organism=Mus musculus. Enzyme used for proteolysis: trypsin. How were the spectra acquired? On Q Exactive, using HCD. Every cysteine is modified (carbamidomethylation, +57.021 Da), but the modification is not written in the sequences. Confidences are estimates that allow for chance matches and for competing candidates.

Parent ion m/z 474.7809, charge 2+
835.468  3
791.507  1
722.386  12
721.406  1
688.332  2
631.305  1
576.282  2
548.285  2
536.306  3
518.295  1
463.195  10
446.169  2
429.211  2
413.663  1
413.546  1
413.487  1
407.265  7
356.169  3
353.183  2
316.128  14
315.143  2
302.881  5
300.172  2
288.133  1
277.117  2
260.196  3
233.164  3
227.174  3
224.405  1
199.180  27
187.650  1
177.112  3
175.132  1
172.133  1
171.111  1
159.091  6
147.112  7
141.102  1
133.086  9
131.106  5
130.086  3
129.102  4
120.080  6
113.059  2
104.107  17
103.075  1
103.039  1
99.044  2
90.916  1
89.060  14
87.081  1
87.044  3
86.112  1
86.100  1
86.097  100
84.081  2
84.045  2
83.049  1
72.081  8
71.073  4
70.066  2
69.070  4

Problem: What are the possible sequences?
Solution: IIWQ[+0.9840]FIK (prob. 0.99)

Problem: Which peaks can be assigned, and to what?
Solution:
84.081  immonium K-17
86.097  immonium L/I
120.080  immonium F
129.102  y1-18
130.086  y1-17
147.112  y1
159.091  immonium W
199.180  a2
227.174  b2
260.196  y2
277.117  internal-Q[+0.9840]F
288.133  internal-WQ[+0.9840]-28
300.172  internal-IW
316.128  internal-WQ[+0.9840]
353.183  y5-17(2+)
407.265  y3
429.211  internal-IWQ[+0.9840]
463.195  internal-WQ[+0.9840]F
518.295  y4-18
536.306  y4
576.282  internal-IWQ[+0.9840]F
722.386  y5
835.468  y6

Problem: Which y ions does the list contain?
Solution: y1, y2, y3, y4, y5 and y6.

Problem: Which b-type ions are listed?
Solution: b2.

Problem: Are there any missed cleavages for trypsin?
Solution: Missed sites: 0.

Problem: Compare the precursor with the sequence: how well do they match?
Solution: From the calculated m/z, 474.7813, an error of -0.8 ppm follows.